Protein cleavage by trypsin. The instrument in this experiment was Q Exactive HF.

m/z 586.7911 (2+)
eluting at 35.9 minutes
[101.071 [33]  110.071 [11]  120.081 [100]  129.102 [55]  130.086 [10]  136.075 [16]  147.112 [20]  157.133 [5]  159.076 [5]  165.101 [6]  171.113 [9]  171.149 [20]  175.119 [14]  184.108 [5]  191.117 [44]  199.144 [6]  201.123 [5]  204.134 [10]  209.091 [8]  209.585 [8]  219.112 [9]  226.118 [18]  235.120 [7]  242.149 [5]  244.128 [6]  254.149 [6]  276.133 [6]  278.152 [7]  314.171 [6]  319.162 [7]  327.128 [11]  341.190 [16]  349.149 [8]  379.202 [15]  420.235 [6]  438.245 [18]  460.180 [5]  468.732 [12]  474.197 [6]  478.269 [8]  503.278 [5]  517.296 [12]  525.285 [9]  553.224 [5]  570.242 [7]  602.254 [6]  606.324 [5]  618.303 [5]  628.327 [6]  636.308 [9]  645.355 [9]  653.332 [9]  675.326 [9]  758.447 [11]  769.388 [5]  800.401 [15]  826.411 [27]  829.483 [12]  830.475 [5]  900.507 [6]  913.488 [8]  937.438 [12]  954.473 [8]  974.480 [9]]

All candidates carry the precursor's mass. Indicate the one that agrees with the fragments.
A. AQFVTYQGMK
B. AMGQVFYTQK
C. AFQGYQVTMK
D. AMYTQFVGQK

AFQGYQVTMK, choice C. b and y ions matched to peaks: 3 for A, 2 for B, 9 for C and 1 for D.

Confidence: 0.99
Marked peaks:
* 101.071 = imm(Q)
* 120.081 = imm(F)
* 129.102 = y1-H2O
* 130.086 = y1-NH3
* 136.075 = imm(Y)
* 147.112 = y1
* 191.117 = a2
* 219.112 = b2
* 278.152 = y2
* 349.149 = internal QGY
* 379.202 = y3
* 468.732 = y8-H2O²⁺
* 478.269 = y4
* 606.324 = y5
* 769.388 = y6
* 826.411 = y7
* 937.438 = y8-NH3
* 954.473 = y8